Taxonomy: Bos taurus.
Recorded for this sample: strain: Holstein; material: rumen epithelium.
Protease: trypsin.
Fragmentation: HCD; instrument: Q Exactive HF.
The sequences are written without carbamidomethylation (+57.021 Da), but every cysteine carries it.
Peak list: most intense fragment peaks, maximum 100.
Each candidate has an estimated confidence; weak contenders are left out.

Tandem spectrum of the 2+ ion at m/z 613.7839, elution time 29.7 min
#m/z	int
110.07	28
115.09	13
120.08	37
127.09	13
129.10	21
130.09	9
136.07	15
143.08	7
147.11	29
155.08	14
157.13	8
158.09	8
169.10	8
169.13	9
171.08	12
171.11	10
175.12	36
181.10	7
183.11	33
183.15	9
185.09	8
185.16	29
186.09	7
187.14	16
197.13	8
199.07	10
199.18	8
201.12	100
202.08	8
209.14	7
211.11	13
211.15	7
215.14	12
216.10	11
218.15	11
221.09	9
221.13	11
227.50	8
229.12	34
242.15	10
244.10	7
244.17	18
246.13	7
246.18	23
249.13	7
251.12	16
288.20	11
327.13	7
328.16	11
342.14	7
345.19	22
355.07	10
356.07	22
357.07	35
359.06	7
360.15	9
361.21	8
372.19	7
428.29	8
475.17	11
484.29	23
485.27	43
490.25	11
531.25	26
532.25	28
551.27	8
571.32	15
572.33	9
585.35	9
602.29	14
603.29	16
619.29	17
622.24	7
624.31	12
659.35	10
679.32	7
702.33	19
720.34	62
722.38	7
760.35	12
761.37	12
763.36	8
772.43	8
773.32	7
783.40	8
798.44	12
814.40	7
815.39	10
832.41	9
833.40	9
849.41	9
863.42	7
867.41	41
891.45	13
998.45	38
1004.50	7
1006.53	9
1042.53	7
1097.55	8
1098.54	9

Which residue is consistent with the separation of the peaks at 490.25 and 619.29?
The observed gap, 129.04, agrees with the residue mass of glutamate (E), 129.04.

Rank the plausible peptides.
EVMFTEEDVK (0.99)

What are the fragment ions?
immonium F (120.08), y1-H2O (129.10), y1-NH3 (130.09), y1 (147.11), a2 (201.12), b2-H2O (211.11), b2 (229.12), y2 (246.18), y3 (361.21), internal-TEED (475.17), y4 (490.25), y5 (619.29), y6-H2O (702.33), y6 (720.34), y7 (867.41), y8 (998.45)

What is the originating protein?
Ribosomal protein S6 kinase (RPS6KA1, A0AAA9SJ92), residues 189 to 198; it is shared, with other genes numbering 2.

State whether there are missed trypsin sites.
The peptide contains none.

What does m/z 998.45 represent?
The ion at m/z 998.45 is y8, corresponding to the last 8 residues (MFTEEDVK), charge 1+.

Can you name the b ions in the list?
b2.